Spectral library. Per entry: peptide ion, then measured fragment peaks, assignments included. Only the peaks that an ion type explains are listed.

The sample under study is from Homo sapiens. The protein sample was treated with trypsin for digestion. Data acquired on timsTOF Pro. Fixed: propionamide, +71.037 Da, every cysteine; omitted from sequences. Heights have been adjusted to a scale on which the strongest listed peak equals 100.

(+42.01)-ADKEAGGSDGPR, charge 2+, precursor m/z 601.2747
244.129;5 <internal-DK>
255.143;4 <y(2)-NH3>
329.195;19 <y(3)>
339.167;7 <b(3)-H2O>
357.178;8 <b(3)>
444.221;7 <y(4)>
458.228;9 <a(4)>
468.211;19 <b(4)-H2O>
486.217;29 <b(4)>
535.750;10 <y(11)-H2O(2+)>
539.246;5 <b(5)-H2O>
544.752;9 <y(11)(2+)>
557.266;9 <b(5)>
588.276;8 <y(6)>
592.271;3 <precursor-H2O(2+)>
645.294;60 <y(7)>
716.332;100 <y(8)>
827.360;11 <y(9)-H2O>
845.375;68 <y(9)>
873.355;7 <b(9)>
Posterior probability: 0.99

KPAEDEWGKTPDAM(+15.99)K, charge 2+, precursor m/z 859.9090
365.187;33 <y(3)>
513.265;12 <a(5)>
541.261;20 <b(5)>
577.269;47 <y(5)>
670.308;32 <b(6)>
678.319;14 <y(6)>
747.332;9 <y(13)(2+)>
777.855;9 <b(14)-H2O(2+)>
778.359;15 <b(14)-H2O(2+) 13C>
795.866;13 <y(14)(2+)>
827.906;100 <precursor-CH4SO(2+)>
850.907;55 <precursor-H2O(2+)>
851.406;67 <precursor-NH3(2+)>
856.386;16 <b(7)>
1041.486;11 <b(9)>
1142.545;10 <b(10)>
1229.587;10 <y(11)-CH4SO>
1493.658;11 <y(13)>
Posterior probability: 0.99